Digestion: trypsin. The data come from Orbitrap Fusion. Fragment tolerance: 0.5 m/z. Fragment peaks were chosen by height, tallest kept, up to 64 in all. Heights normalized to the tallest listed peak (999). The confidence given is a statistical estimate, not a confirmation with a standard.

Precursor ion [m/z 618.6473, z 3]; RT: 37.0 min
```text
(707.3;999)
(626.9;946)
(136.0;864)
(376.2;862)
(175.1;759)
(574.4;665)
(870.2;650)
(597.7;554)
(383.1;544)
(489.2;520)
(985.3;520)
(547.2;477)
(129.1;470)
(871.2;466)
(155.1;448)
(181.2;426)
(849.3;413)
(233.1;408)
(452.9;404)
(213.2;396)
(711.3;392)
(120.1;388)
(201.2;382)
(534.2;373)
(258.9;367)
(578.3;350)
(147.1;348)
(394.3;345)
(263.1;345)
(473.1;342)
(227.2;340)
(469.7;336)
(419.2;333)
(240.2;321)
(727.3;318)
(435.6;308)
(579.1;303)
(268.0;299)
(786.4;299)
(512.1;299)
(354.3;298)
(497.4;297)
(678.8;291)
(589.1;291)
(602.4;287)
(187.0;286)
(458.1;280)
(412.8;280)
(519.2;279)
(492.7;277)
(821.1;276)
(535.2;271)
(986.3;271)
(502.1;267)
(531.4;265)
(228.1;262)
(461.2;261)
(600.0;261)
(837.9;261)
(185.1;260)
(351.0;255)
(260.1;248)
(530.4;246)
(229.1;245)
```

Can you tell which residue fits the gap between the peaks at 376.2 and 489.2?
The match is leucine or isoleucine (L/I): gap 113.0, residue mass 113.1.

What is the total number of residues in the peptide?
15 residues long.

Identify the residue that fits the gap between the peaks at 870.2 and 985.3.
The spacing comes out at 115.1. That corresponds to aspartate (D), residue mass 115.0.

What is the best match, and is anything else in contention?
LFDIIPGLDYC(cam)QIMR, probability 99%

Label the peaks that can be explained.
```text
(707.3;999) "y5"
(626.9;946) "y10(2+)"
(136.0;864) "Y immonium"
(376.2;862) "b3"
(175.1;759) "y1"
(574.4;665) "b10(2+)"
(870.2;650) "y6"
(597.7;554) "none"
(383.1;544) "none"
(489.2;520) "b4"
(985.3;520) "y7"
(547.2;477) "y4"
(129.1;470) "none"
(871.2;466) "y6+i"
(155.1;448) "none"
(181.2;426) "none"
(849.3;413) "none"
(233.1;408) "a2"
(452.9;404) "none"
(213.2;396) "none"
(711.3;392) "none"
(120.1;388) "F immonium"
(201.2;382) "none"
(534.2;373) "none"
(258.9;367) "none"
(578.3;350) "y9(2+)"
(147.1;348) "none"
(394.3;345) "none"
(263.1;345) "none"
(473.1;342) "none"
(227.2;340) "none"
(469.7;336) "none"
(419.2;333) "y3"
(240.2;321) "none"
(727.3;318) "none"
(435.6;308) "b8(2+) or y6(2+)"
(579.1;303) "none"
(268.0;299) "none"
(786.4;299) "none"
(512.1;299) "none"
(354.3;298) "y5(2+)"
(497.4;297) "none"
(678.8;291) "none"
(589.1;291) "none"
(602.4;287) "b5"
(187.0;286) "none"
(458.1;280) "none"
(412.8;280) "none"
(519.2;279) "none"
(492.7;277) "b9(2+)"
(821.1;276) "none"
(535.2;271) "none"
(986.3;271) "y7+i"
(502.1;267) "none"
(531.4;265) "none"
(228.1;262) "none"
(461.2;261) "a4"
(600.0;261) "none"
(837.9;261) "none"
(185.1;260) "none"
(351.0;255) "none"
(260.1;248) "none"
(530.4;246) "none"
(229.1;245) "none"
```

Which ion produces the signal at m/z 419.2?
That peak, m/z 419.2, is y3: the last 3 residues (IMR), charge 1+.

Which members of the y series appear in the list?
y1, y3, y4, y5, y6, y7, y9 and y10.

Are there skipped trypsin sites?
There are none.

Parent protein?
RE70333p (cg1316, Q9VZE4, Drosophila melanogaster), residues 285 to 299.